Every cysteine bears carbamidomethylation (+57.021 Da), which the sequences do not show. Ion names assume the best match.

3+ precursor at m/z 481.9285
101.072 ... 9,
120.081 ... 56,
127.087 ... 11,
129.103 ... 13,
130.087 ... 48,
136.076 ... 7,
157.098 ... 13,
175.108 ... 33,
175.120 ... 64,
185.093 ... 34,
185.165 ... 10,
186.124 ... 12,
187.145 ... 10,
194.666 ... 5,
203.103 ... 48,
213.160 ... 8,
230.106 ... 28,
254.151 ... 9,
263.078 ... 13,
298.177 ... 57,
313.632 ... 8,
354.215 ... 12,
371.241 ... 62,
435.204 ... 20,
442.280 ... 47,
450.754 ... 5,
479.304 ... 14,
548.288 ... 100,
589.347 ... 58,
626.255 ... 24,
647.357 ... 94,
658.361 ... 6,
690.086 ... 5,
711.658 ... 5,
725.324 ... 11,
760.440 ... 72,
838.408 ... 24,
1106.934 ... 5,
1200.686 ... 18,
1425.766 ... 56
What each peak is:
m/z 101.072: a1
m/z 120.081: imm(F)
m/z 175.120: y1
m/z 186.124: y3(2+)
m/z 313.632: b5-17(2+)
m/z 354.215: y3-17
m/z 371.241: y3
m/z 442.280: y4
m/z 479.304: y8(2+)
m/z 589.347: y5
m/z 626.255: b5-17
m/z 658.361: y11(2+)
m/z 725.324: b6-17
m/z 838.408: b7-17
m/z 1200.686: y10
First choice: QDNERVLFAPVR
Match confidence: 0.99
Modified residues: none
Mass error: +0.5 ppm
Matched intensity: 37%
From protein: Major vault protein (Mvp, Q9EQK5)
Taxon: Mus musculus
Stretches of unproven order: N3-E4, R5-L7, P10-V11

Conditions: The sample was sourced from Mus musculus. Protease used: trypsin. For these measurements the instrument was Q Exactive HF. Note that fragments of known charge are reported as if singly charged.